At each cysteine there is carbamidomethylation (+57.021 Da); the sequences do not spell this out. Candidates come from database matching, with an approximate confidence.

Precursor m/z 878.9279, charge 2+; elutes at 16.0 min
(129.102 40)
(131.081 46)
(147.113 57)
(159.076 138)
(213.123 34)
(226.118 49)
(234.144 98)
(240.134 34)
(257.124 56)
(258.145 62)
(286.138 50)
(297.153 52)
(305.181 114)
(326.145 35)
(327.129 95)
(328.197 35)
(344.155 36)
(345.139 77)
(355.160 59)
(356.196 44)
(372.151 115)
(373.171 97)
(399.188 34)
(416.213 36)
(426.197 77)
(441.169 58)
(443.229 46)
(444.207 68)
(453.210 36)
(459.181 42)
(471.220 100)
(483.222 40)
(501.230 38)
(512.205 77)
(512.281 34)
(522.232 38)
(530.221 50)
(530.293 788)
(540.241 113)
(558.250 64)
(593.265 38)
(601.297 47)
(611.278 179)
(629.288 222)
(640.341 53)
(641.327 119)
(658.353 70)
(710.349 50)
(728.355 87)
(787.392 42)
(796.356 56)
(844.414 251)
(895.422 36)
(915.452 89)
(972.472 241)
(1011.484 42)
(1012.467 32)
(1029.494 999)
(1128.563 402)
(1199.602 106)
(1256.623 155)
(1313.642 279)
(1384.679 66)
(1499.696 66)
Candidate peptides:
- SAVDAGGAVGGAGEQPQASK, 99%
Mods: none; Calculated mass: 1755.8388 Da; Precursor mass error: +1.4 ppm; Explained intensity: 85%; Bonds covered: 17 of 19; Observed mass: 1755.841 Da; Residues the ladder does not order: S1-A2, P16-Q17
Fragment annotation:
mz,ion
1029.494,y11
530.293,y5
1128.563,y12
1313.642,y15
844.414,y8
972.472,y10
629.288,b8
611.278,b8-H2O
1256.623,y14
159.076,b2
641.327,y6-NH3
305.181,y3
540.241,b7-H2O
1199.602,y13
234.144,y2
373.171,b4
915.452,y9
728.355,b9
426.197,b5-H2O
658.353,y6
444.207,b5
1384.679,y16
1499.696,y17
558.250,b7
258.145,b3
355.160,b4-H2O
147.113,y1
257.124,int. AGGA
640.341,y6-H2O
297.153,int. PQA
286.138,int. AVD
710.349,b9-H2O
226.118,int. QP
601.297,a8
131.081,a2
787.392,y7
1011.484,y11-H2O
483.222,b6-H2O
129.102,y1-H2O
501.230,b6
416.213,y4-NH3
895.422,b12-H2O
240.134,b3-H2O
512.281,y5-H2O
1012.467,y11-NH3

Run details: Protein cleavage by trypsin. Dissociation method: HCD.